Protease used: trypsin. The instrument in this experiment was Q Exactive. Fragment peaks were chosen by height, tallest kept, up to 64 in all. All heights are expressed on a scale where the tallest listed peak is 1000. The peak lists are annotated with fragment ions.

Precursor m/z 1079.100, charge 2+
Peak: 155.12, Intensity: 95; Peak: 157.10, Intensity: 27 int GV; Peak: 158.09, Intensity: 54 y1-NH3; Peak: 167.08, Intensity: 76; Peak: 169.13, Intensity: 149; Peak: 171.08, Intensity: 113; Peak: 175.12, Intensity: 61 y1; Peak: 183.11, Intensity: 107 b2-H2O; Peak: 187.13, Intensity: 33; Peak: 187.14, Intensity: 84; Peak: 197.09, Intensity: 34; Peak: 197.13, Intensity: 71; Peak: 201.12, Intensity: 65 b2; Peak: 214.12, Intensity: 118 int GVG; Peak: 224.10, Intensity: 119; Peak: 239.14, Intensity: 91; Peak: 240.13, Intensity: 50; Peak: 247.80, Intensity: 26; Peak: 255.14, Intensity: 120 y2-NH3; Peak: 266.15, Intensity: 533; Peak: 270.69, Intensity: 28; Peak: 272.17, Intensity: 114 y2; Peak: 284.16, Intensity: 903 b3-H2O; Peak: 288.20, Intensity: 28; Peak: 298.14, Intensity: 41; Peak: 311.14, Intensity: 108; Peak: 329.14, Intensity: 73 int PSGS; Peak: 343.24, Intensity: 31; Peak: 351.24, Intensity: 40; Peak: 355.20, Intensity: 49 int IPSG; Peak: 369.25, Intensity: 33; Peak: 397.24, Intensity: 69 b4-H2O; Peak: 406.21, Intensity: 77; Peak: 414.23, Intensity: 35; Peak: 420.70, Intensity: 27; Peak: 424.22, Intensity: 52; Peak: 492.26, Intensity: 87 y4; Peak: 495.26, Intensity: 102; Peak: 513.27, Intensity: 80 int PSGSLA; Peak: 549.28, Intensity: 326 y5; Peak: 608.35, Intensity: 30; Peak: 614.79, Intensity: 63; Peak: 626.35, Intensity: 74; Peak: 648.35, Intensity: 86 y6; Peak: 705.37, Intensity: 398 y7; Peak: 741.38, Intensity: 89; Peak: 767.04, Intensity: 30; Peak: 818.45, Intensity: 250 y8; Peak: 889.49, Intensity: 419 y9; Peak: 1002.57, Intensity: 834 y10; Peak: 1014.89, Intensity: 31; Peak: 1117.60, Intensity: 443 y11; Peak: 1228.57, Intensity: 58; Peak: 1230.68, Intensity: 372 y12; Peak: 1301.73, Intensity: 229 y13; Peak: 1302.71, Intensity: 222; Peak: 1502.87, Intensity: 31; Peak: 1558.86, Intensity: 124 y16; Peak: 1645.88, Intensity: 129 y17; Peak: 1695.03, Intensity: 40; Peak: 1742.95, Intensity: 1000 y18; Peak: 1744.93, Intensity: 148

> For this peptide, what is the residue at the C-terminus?
R, that is, arginine.

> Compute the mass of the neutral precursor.
With 1.00728 as the proton mass, (m/z − 1.00728) × 2 = 2156.185 Da.

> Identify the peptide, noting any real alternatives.
ISTIPSGSLALDIALGVGGYPR
Reliability: 0.99